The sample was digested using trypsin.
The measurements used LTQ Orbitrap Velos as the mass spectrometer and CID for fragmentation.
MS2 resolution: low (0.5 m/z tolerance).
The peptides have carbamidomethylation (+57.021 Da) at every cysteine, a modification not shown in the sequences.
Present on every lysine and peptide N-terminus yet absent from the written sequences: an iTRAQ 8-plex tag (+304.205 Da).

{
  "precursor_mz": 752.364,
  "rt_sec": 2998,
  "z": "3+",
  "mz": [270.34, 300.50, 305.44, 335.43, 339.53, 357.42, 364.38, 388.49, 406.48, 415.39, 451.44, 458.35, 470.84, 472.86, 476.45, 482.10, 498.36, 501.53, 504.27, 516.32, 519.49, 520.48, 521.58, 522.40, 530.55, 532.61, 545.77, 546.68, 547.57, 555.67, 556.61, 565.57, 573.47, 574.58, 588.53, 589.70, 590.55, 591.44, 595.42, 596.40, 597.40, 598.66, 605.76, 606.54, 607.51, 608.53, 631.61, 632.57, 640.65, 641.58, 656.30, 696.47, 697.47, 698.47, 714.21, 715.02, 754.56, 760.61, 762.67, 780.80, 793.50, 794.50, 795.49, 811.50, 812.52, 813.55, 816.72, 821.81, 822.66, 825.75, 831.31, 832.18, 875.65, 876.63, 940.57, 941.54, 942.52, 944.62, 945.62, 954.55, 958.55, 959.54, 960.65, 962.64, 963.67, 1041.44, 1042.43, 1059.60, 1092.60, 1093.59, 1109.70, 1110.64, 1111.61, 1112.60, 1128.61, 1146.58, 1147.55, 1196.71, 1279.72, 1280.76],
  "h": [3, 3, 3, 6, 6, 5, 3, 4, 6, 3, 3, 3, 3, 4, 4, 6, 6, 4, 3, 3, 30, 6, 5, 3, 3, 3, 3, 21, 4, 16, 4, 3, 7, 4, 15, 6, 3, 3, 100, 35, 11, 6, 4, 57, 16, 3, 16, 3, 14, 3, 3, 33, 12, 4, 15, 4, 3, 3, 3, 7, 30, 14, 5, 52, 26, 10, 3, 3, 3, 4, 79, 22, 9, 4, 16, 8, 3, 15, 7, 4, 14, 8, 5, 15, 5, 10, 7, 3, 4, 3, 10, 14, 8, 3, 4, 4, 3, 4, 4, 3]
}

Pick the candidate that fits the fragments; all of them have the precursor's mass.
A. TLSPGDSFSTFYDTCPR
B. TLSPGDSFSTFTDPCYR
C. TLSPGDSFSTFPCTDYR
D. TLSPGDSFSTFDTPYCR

Final answer: D, TLSPGDSFSTFDTPYCR. Looking at matched b and y ions, we get 15 for A, 17 for B, 17 for C and 19 for D.

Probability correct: 90%
Interpreted peaks: 498.36 y_3; 519.49 b_2; 520.48 b_2 isotope; 530.55 y_8(2+); 546.68 b_8-H2O(2+); 555.67 b_8(2+); 588.53 b_3-H2O; 589.70 b_3-H2O isotope; 595.42 y_4; 596.40 y_4 isotope; 606.54 b_3; 607.51 b_3 isotope; 640.65 b_10-H2O(2+); 696.47 y_5; 697.47 y_5 isotope; 714.21 b_11-H2O(2+); 760.61 b_5; 793.50 y_6-H2O; 794.50 y_6-H2O isotope; 811.50 y_6; 812.52 y_6 isotope; 831.31 b_13(2+); 875.65 b_6; 876.63 b_6 isotope; 940.57 y_7-H2O; 944.62 b_7-H2O; 945.62 b_7-H2O isotope; 958.55 y_7; 959.54 y_7 isotope; 962.64 b_7; 963.67 b_7 isotope; 1041.44 b_16(2+); 1059.60 y_8; 1109.70 b_8; 1146.58 y_9; 1147.55 y_9 isotope; 1196.71 b_9